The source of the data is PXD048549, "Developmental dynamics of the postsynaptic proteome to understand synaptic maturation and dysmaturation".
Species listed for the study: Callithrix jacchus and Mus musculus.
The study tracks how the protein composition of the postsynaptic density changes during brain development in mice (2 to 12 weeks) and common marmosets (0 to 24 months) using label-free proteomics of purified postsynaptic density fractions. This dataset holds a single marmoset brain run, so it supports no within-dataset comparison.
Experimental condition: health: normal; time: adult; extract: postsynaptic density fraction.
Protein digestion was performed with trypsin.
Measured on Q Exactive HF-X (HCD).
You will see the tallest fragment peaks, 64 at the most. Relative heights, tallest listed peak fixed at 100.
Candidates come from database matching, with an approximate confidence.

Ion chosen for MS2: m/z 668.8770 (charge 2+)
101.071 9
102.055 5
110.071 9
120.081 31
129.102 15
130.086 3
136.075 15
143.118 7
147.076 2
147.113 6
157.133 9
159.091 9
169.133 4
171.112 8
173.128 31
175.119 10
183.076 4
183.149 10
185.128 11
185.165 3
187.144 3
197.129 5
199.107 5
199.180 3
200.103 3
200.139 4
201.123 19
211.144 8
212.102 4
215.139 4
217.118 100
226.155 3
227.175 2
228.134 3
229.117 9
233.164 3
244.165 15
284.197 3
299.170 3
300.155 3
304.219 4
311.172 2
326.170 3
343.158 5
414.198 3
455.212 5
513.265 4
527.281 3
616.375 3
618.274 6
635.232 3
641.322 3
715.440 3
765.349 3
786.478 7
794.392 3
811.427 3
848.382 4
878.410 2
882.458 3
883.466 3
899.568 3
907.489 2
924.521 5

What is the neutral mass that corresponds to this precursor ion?
1335.739 Da [(m/z − 1.00728) × 2].

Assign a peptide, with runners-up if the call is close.
AVINDIANLPVPT
Conf.: high, 99%

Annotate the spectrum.
102.06  y1-H2O
143.12  a2
171.11  b2
199.11  y2-H2O
217.12  y2
284.20  b3
299.17  IAN internal
300.16  DIA internal
343.16  IND internal
414.20  NDIA internal
513.27  b5
811.43  b8
907.49  b9-NH3
924.52  b9

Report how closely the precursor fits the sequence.
Calc. m/z 668.8772, error -0.3 ppm.

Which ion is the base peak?
The annotation at m/z 217.118 is y2, which stands for the last 2 residues (PT), charge 1+.